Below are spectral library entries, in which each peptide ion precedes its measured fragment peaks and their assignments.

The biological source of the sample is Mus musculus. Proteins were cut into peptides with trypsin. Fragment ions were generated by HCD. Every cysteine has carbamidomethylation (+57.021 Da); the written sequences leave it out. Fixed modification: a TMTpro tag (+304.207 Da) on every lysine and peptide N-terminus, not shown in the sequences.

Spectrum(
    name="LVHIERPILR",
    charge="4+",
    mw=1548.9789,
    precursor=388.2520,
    ms2=[(144.079, 142), (145.076, 144), (156.113, 193), (157.109, 183, "y1-H2O"), (158.093, 499, "y1-NH3"), (161.141, 127), (166.061, 382), (175.119, 3335, "y1"), (178.134, 246), (183.149, 383, "int PI-CO"), (195.655, 297), (197.129, 339), (209.140, 183, "int VH-CO"), (211.144, 206, "int PI"), (215.139, 310, "int IE-CO"), (220.108, 240), (223.156, 1388, "int HI-CO"), (229.168, 151), (230.172, 261), (232.178, 165), (237.135, 559, "int VH"), (243.134, 231, "int IE"), (248.194, 116), (249.674, 428, "y4²⁺"), (251.114, 142), (251.151, 637, "int HI"), (266.187, 242), (268.651, 308), (269.125, 336), (271.177, 305, "y2-NH3"), (286.151, 194, "int ER"), (288.203, 904, "y2"), (295.714, 120), (304.212, 118), (304.231, 274), (305.215, 2825, "intact tag"), (305.722, 144), (313.720, 140), (319.211, 149, "y5-NH3²⁺"), (325.531, 162), (327.723, 859, "y5²⁺"), (342.242, 307), (345.214, 3755, "y8³⁺"), (350.219, 203, "int VHI"), (351.556, 273, "b6³⁺"), (356.241, 138), (362.182, 184), (373.491, 165), (378.237, 281, "y9³⁺"), (383.241, 223, "y6-H2O²⁺"), (390.304, 2605, "a1"), (392.246, 2291, "y6²⁺"), (399.235, 415, "int IER"), (401.288, 344, "y3"), (417.296, 511), (418.299, 10000, "b1"), (440.275, 231, "y7-NH3²⁺"), (448.787, 9170), (451.321, 1384), (453.780, 192), (463.955, 157), (481.313, 239, "y4-NH3"), (487.301, 155), (489.373, 626, "a2"), (498.340, 2505, "y4"), (499.799, 135), (508.804, 1167, "y8-NH3²⁺"), (516.365, 237), (517.317, 6855, "y8²⁺"), (517.367, 4946, "b2"), (519.268, 163), (522.310, 150), (536.294, 130, "int HIER"), (558.339, 147, "y9-NH3²⁺"), (564.404, 160), (566.852, 3335, "y9²⁺"), (571.844, 278), (581.377, 259), (609.372, 467), (623.394, 1160), (627.382, 138), (637.415, 536, "y5-NH3"), (654.429, 408, "b3"), (675.437, 635), (694.462, 471), (722.457, 490), (740.467, 261), (746.431, 121), (748.447, 147), (766.458, 1755, "y6-NH3"), (783.484, 164, "y6"), (831.521, 372), (836.536, 204), (854.546, 114), (859.516, 368), (877.527, 183), (879.542, 948, "y7-NH3"), (896.568, 125), (930.591, 125), (958.586, 117)]
)
ID confidence: very strong